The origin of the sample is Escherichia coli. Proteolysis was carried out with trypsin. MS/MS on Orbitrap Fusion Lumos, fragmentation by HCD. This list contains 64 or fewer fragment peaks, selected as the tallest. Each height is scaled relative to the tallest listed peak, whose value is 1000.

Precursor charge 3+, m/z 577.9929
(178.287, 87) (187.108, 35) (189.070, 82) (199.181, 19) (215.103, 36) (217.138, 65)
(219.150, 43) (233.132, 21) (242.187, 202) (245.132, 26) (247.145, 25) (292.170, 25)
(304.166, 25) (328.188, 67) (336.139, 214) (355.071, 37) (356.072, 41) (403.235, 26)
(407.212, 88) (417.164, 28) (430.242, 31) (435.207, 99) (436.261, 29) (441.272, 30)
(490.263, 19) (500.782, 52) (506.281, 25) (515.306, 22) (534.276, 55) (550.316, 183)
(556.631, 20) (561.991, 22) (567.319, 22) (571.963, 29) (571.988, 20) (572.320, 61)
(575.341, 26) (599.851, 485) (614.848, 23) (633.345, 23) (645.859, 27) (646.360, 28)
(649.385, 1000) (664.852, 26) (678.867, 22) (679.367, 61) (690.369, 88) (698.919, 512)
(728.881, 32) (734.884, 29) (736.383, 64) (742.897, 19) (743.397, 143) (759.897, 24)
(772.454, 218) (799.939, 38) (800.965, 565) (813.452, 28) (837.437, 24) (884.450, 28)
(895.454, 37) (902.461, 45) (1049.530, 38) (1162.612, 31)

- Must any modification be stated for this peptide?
  None.

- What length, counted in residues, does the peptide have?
  It contains 15 residues.

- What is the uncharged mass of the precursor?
  1730.957 Da [(m/z − 1.00728) × 3].

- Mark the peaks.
  y11++ 649.385; y14++ 800.965; y12++ 698.919; y10++ 599.851; y13++ 772.454; b3+ 336.139; y9++ 550.316; b4+ 435.207; a4+ 407.212; b2+ 189.070; int VVE 328.188; precursor-NH3+++ 572.320; b5+ 534.276; y8++ 500.782; int FV-CO 219.150; int VVEL 441.272; y7++ 436.261; int GFVV 403.235; int FV 247.145; int GFV 304.166; a5+ 506.281; b6+ 633.345; y13+++ 515.306; precursor-H2O+++ 571.988

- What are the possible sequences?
  MGFVVVVELTQRPTR
Chance of being right: 99%